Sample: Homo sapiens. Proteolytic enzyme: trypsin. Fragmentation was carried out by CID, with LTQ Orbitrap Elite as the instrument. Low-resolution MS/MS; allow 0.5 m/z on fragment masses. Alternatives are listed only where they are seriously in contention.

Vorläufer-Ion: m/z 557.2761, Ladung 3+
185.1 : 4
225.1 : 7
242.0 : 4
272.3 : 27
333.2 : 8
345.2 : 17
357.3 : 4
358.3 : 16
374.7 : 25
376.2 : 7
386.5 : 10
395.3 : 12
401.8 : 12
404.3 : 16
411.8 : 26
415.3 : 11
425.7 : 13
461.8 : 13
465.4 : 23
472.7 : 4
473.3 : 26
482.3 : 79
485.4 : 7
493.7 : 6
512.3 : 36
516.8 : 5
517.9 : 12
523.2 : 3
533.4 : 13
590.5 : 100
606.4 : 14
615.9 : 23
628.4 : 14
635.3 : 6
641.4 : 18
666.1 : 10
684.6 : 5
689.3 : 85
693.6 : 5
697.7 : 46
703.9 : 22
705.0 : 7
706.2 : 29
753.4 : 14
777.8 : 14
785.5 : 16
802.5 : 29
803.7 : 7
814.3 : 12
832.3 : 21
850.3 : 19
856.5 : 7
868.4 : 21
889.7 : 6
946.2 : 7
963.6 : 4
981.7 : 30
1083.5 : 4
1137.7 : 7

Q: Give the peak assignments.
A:
  533.4 y4
  590.5 y5
  689.3 y6
  802.5 y7
  401.8 y7^2+
  889.7 y8
  684.6 b5
  868.4 b7
  981.7 b8
  1137.7 b10
  615.9 y11-H2O^2+
  697.7 y12-H2O^2+
  404.3 b3-H2O
  425.7 b7-H2O^2+
  963.6 b8-H2O
  482.3 b8-H2O^2+
  703.9 b12-H2O^2+
  753.4 a6 or b13-H2O^2+
  803.7 y7 M+1

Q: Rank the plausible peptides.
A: EEYFDPSIVGWTVK - confident

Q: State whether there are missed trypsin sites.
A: No site was missed.

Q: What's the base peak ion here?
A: Peak m/z 590.5 -> y5: the last 5 residues (GWTVK), charge 1+.